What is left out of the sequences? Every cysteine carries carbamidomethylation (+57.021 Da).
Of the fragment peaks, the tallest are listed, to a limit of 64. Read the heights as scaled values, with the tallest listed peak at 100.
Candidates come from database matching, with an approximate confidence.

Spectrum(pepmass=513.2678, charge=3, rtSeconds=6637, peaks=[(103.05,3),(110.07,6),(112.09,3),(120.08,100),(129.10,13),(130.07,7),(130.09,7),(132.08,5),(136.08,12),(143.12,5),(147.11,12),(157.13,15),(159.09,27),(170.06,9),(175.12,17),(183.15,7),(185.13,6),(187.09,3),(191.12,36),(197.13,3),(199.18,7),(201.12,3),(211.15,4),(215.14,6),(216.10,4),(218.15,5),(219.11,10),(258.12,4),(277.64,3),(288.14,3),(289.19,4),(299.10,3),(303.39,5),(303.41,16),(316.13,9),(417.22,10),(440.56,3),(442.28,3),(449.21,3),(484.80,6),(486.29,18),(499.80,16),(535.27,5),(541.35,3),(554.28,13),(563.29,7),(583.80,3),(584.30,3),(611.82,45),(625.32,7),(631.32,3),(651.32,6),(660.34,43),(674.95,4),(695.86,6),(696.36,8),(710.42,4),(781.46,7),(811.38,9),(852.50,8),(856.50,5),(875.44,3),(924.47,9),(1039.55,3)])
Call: LAWEILDAAHGQGR picked at isotope +1 (fairly high)
Modifications: none | Neutral mass: 1536.782 Da (M+1 peak) | Order taken from the database: L1-A2, E4-I5, G11-G13
Ion assignments: 175.12 = y1 +R | 417.22 = y4 +GQG | 554.28 = y5 +H | 277.64 = y5^2 | 625.32 = y6 +A | 696.36 = y7 +A | 811.38 = y8 +D | 924.47 = y9 +L | 583.80 = y11^2 +EI | 185.13 = b2 +LA | 157.13 = a2 | 110.07 = imm. H | 112.09 = imm. R-NH3 | 159.09 = imm. W | 584.30 = y11^2 M+1

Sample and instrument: The specimen is from Drosophila melanogaster. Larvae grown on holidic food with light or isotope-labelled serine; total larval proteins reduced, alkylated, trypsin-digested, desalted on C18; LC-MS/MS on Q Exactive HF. The peptides come from proteins digested with trypsin. Acquired with HCD fragmentation.